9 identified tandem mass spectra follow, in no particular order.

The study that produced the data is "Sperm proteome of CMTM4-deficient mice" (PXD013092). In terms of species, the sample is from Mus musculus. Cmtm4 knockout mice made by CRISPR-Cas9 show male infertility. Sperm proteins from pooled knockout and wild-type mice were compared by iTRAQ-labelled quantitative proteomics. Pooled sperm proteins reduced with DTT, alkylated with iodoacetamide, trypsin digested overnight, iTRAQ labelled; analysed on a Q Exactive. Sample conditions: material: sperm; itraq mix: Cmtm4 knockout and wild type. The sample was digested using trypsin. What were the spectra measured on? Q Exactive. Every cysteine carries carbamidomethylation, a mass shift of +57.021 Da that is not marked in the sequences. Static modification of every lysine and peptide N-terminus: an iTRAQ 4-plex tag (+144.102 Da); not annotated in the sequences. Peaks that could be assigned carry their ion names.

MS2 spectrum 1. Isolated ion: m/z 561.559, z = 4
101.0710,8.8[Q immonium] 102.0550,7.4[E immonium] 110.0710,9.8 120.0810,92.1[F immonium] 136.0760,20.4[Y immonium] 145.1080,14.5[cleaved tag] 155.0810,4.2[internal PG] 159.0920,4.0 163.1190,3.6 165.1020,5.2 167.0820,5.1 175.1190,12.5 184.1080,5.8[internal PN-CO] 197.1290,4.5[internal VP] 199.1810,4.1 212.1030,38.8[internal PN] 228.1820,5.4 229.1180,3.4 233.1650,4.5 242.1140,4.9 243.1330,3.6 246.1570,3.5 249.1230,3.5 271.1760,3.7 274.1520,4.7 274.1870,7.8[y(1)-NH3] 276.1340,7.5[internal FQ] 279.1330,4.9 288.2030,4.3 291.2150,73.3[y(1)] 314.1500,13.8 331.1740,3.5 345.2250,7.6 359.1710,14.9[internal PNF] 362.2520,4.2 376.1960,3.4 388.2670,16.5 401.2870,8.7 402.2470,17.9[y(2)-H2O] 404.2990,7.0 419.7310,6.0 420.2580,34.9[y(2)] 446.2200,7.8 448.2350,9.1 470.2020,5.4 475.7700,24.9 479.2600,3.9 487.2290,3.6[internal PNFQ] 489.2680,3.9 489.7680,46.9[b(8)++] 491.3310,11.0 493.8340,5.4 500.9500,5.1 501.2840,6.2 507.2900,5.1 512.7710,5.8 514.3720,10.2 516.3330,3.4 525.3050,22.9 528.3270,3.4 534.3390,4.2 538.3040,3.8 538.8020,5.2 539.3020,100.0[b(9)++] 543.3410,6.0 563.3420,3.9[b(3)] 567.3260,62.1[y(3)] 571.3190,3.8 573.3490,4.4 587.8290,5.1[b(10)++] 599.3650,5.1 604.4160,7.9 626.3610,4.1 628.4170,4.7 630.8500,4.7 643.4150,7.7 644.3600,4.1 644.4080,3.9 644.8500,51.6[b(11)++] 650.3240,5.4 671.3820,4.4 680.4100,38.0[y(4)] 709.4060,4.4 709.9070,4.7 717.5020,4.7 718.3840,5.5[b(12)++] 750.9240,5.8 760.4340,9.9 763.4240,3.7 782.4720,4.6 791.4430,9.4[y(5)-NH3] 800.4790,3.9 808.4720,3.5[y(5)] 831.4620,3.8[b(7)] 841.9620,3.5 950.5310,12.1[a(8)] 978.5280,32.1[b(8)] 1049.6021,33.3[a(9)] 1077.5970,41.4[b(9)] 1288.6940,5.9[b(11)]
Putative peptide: YVRPGGGFVPNFQLFEK 99%
Species: Mus musculus | Neutral mass: 2242.207 Da | Order not fixed by the main ion series: Y1-R3, P4-G7

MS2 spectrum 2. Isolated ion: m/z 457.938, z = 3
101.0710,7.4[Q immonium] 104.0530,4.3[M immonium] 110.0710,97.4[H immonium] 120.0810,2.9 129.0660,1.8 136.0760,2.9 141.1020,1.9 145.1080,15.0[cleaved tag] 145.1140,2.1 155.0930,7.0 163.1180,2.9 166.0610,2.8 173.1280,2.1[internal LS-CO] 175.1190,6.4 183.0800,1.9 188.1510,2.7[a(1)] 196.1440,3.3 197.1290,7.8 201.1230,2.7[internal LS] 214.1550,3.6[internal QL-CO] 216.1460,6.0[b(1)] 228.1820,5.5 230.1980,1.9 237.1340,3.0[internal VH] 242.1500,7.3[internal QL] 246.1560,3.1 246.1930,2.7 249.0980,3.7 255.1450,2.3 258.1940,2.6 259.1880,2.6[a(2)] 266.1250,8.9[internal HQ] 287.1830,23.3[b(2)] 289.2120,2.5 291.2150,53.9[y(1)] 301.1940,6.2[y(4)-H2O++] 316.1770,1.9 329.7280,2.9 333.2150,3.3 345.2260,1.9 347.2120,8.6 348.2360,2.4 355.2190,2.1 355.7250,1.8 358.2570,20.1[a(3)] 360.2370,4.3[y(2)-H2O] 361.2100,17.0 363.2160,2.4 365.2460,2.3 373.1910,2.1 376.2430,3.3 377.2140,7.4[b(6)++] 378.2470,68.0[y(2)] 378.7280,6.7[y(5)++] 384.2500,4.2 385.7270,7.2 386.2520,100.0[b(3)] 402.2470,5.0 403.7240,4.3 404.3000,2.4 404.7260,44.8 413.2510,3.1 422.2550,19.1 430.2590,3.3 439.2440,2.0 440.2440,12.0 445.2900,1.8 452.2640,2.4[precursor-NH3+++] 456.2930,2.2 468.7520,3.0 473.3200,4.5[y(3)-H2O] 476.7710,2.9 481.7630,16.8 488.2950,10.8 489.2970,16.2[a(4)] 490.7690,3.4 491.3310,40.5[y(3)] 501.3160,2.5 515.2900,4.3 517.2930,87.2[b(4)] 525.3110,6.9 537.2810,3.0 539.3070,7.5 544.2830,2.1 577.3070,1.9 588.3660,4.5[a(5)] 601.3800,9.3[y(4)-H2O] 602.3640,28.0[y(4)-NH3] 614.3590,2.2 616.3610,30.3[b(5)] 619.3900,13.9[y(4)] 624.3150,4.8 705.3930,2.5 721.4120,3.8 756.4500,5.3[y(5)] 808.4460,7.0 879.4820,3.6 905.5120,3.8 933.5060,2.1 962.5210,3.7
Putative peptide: AAVMVHQLSK 99%
Species: Mus musculus | Neutral mass: 1370.792 Da | Order not fixed by the main ion series: none

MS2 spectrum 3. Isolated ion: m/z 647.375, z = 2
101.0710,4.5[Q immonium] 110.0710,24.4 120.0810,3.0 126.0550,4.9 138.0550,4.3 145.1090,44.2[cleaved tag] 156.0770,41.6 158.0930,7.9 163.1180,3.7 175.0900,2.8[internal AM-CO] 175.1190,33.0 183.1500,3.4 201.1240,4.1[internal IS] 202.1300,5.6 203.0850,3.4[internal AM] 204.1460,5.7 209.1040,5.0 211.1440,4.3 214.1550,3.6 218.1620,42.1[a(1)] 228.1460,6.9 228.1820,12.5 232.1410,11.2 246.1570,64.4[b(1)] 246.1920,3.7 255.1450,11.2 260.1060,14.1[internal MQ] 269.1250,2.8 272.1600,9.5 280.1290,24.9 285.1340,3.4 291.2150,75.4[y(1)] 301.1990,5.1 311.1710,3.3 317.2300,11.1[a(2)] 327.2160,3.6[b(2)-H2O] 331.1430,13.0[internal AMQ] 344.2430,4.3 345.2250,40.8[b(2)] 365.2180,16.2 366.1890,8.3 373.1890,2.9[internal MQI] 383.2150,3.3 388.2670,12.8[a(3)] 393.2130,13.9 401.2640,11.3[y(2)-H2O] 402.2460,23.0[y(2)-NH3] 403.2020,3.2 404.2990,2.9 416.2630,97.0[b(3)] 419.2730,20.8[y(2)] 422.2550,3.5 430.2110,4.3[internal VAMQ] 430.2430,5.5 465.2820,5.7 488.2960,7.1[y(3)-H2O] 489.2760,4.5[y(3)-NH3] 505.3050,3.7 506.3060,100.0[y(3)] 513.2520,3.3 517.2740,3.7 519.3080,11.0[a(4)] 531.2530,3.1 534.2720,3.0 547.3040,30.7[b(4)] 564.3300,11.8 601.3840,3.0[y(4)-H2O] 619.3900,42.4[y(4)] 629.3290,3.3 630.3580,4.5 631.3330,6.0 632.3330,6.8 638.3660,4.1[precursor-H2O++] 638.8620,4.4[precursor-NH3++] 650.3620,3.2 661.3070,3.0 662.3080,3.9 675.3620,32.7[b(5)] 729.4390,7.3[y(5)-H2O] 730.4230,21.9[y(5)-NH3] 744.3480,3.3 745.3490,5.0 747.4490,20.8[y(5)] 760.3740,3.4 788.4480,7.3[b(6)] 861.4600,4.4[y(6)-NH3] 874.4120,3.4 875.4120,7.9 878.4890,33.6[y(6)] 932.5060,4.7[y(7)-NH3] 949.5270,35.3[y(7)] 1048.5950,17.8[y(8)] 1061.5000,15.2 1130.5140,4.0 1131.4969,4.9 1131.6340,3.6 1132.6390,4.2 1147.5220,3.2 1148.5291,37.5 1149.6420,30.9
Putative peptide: TVAMQISQK 99%
Species: Mus musculus | Neutral mass: 1292.735 Da | Order not fixed by the main ion series: none

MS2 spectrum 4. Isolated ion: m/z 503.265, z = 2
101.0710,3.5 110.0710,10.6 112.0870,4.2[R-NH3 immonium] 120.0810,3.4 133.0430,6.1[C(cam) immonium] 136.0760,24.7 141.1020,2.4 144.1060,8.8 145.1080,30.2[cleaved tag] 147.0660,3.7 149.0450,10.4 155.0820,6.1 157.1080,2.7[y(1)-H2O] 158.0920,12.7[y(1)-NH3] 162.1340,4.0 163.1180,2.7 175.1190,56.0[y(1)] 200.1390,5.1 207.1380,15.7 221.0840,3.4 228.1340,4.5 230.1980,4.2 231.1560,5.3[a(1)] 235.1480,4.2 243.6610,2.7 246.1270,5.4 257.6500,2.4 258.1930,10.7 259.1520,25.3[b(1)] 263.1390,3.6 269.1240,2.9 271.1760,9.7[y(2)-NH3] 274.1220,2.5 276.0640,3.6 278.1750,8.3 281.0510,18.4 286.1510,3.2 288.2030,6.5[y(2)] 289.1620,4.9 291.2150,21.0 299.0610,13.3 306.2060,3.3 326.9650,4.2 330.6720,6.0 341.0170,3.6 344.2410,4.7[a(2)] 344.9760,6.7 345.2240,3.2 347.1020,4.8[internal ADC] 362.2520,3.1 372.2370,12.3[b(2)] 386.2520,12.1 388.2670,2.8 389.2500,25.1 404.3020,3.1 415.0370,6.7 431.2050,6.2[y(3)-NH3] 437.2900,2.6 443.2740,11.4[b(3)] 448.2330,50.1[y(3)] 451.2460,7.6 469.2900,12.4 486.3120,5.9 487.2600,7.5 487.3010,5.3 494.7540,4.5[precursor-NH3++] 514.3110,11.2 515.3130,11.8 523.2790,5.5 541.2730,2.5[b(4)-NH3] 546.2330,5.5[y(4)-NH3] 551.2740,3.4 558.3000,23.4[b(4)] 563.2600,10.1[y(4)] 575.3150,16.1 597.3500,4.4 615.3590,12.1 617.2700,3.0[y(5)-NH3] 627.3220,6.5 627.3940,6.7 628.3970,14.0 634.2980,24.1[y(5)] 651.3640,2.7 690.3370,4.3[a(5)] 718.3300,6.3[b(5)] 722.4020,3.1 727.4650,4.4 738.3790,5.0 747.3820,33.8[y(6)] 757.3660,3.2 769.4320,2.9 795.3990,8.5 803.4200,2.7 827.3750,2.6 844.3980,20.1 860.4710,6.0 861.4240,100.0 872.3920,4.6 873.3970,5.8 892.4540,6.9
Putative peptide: NLADCLR 99%
Species: Mus musculus | Neutral mass: 1004.515 Da | Order not fixed by the main ion series: none

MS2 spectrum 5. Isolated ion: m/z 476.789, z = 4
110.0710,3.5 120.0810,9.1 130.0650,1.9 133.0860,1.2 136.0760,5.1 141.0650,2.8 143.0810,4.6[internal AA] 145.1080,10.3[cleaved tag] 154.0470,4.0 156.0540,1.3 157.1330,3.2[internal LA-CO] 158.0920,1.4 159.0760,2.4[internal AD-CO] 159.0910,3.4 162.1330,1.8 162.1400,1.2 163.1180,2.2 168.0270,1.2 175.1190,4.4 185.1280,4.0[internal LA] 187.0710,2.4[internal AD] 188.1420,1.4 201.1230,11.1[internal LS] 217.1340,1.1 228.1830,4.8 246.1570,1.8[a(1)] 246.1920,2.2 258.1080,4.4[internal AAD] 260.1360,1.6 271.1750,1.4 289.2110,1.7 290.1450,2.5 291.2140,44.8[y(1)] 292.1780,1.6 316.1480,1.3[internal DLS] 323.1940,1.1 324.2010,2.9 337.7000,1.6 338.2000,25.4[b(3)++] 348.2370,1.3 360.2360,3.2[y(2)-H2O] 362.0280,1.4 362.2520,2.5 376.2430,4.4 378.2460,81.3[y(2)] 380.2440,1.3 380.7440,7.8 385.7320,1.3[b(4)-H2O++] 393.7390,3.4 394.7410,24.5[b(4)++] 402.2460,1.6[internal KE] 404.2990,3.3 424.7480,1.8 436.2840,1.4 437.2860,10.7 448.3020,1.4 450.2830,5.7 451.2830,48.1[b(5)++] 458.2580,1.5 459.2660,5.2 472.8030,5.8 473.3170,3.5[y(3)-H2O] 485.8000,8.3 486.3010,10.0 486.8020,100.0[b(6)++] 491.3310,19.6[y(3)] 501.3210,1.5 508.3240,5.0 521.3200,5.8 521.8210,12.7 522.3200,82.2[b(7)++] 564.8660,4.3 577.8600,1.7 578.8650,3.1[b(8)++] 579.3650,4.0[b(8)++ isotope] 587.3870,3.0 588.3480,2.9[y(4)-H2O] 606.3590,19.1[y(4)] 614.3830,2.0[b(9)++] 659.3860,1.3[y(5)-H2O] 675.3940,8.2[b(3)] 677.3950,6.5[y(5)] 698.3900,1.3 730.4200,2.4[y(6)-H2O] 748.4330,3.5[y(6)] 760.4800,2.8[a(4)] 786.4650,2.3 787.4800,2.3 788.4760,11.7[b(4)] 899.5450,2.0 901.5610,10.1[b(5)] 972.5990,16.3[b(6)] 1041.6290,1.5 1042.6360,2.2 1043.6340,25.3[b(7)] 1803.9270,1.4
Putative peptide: EKEILAAIAADLSK 99%
Neutral mass: 1903.127 Da | Order not fixed by the main ion series: E1-E3

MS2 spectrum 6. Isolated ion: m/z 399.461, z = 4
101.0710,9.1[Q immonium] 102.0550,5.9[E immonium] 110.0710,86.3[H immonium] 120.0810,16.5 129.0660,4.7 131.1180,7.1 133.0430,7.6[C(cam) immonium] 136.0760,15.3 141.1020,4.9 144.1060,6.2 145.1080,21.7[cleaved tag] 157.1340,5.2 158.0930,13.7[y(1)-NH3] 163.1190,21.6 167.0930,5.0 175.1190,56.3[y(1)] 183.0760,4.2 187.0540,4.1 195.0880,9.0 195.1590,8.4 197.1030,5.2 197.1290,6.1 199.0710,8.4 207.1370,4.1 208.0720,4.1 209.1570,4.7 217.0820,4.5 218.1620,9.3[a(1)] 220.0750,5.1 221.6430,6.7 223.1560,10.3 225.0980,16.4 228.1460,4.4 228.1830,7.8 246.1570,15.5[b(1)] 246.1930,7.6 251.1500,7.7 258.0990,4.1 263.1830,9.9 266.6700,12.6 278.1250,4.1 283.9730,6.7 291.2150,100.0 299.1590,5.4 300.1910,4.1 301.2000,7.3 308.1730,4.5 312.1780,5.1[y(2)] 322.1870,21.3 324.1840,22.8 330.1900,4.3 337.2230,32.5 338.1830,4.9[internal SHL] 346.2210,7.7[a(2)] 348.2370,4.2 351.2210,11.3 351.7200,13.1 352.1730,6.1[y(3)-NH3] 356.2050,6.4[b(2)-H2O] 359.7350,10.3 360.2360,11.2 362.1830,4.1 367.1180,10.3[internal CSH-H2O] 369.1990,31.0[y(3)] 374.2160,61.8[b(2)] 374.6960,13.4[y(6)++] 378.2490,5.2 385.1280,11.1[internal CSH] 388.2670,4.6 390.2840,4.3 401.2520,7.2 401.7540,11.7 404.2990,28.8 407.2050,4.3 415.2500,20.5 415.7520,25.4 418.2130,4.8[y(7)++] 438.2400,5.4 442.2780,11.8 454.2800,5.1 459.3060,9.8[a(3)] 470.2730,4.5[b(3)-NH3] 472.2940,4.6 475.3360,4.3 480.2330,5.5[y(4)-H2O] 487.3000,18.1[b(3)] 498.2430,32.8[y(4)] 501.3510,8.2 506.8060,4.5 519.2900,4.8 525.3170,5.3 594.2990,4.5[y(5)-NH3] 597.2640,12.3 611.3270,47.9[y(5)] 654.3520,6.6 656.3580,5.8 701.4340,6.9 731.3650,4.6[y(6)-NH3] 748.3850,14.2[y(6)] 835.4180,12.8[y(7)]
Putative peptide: TQILCSHLEGHR 99%
Species: Mus musculus | Neutral mass: 1593.815 Da | Order not fixed by the main ion series: L4-C5

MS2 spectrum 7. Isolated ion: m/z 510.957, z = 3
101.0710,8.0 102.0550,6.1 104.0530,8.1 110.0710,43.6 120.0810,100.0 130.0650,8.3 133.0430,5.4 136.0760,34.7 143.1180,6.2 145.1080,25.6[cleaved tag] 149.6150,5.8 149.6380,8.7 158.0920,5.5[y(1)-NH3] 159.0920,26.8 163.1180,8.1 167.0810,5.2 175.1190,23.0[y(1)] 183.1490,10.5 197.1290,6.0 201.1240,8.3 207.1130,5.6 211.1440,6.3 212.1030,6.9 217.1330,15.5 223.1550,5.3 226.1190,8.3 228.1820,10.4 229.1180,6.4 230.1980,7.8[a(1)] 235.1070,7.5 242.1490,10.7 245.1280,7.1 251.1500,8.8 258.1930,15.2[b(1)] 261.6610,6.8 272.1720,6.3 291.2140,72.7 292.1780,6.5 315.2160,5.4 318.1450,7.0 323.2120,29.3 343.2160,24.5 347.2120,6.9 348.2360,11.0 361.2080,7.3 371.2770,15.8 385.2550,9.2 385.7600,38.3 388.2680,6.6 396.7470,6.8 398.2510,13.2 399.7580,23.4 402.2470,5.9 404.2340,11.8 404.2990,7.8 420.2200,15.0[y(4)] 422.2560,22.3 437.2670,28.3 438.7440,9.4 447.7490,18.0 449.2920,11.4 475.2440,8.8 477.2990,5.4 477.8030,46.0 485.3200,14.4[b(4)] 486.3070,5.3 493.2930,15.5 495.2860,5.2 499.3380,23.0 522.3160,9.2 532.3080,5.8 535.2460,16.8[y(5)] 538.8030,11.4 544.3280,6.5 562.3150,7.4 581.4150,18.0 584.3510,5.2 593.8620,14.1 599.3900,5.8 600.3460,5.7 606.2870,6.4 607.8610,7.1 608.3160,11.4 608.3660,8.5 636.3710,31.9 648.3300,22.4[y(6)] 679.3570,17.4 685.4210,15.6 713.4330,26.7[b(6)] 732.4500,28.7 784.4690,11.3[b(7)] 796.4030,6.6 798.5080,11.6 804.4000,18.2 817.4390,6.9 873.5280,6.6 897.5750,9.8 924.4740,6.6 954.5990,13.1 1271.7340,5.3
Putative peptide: LVGALDAVLDSSAR 90%
Species: Mus musculus | Neutral mass: 1529.849 Da | Order not fixed by the main ion series: V2-A4, L5-D6, S11-A13

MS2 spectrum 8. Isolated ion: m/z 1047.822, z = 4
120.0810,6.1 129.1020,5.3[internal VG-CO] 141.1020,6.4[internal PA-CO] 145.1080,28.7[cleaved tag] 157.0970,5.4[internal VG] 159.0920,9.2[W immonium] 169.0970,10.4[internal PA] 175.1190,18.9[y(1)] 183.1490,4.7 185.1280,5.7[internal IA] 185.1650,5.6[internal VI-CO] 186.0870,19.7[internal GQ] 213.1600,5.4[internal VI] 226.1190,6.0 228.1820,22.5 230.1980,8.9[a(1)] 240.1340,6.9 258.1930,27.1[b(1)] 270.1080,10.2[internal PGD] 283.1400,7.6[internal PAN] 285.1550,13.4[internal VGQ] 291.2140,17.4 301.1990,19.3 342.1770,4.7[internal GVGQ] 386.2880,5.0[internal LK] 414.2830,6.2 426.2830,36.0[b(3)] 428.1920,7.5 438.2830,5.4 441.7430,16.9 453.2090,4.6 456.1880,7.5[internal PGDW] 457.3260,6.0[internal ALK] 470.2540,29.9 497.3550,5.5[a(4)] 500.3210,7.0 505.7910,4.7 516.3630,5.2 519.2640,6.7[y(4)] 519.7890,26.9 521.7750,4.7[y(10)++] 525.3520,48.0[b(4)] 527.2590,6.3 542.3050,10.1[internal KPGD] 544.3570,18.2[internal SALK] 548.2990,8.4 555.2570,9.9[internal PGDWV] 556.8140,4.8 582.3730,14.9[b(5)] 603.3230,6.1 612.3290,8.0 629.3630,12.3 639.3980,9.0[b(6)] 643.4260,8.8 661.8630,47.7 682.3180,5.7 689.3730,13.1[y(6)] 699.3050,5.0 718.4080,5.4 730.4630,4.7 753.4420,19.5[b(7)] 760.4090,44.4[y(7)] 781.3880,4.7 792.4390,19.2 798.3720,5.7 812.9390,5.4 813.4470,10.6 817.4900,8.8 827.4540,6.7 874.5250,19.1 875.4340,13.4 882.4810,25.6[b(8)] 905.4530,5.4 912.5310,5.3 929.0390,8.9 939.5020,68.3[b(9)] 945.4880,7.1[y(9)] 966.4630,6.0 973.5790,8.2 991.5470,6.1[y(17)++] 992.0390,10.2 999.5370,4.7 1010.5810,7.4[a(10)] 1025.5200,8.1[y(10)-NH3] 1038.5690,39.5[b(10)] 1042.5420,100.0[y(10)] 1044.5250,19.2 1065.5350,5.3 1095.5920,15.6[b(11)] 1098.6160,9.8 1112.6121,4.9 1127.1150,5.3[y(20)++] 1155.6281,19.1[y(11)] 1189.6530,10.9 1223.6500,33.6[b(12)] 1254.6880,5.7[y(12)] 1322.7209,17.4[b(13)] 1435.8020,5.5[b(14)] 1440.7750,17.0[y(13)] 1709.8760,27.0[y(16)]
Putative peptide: LPAVGGNEGVGQVIAVGSSVSALKPGDWVIPANAGLGTWR 99%
Species: Mus musculus | Neutral mass: 4187.259 Da | Order not fixed by the main ion series: P2-A3, A15-V20, S21-L23, P25-D27, A32-N33, G35-L36, G37-W39

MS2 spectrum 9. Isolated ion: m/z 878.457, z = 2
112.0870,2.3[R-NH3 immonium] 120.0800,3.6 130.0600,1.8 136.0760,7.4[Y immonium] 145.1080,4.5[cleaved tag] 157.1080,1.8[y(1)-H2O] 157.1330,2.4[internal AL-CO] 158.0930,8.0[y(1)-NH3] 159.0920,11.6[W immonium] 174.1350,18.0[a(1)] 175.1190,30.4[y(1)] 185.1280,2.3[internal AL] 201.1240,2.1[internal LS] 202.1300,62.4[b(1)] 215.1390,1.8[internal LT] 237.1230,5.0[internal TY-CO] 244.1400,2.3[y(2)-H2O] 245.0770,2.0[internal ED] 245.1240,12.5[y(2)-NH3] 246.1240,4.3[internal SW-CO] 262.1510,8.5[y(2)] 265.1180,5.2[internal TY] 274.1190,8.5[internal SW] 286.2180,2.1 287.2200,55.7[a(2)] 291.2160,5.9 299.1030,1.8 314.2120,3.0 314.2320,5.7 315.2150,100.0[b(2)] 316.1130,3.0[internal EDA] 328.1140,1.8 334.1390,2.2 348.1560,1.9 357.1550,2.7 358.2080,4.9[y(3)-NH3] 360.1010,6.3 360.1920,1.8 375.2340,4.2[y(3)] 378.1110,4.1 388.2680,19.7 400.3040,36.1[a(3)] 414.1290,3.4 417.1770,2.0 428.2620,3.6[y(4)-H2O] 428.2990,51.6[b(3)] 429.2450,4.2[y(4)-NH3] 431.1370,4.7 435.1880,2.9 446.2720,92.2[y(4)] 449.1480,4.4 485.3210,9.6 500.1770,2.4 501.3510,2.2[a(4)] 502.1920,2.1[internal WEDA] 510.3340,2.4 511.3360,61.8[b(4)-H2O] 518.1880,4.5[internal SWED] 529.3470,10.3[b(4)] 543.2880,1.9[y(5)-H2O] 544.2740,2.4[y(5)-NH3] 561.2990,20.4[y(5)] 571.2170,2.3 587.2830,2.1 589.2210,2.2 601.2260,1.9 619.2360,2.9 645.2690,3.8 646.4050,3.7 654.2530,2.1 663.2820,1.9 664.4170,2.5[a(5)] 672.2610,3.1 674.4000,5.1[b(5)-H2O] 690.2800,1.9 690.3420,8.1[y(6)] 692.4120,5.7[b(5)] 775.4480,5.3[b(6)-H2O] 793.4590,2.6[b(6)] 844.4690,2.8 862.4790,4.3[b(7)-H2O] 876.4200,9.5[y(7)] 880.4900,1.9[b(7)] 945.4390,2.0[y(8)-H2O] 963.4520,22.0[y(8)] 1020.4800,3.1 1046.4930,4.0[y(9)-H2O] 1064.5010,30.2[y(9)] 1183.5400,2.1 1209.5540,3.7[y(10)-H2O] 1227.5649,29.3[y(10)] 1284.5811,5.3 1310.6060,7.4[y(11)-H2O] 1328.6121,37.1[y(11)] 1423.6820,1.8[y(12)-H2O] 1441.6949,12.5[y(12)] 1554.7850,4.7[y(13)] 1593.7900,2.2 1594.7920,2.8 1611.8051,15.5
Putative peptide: GLLTYTSWEDALSR 99%
Species: Mus musculus | Neutral mass: 1754.899 Da | Order not fixed by the main ion series: none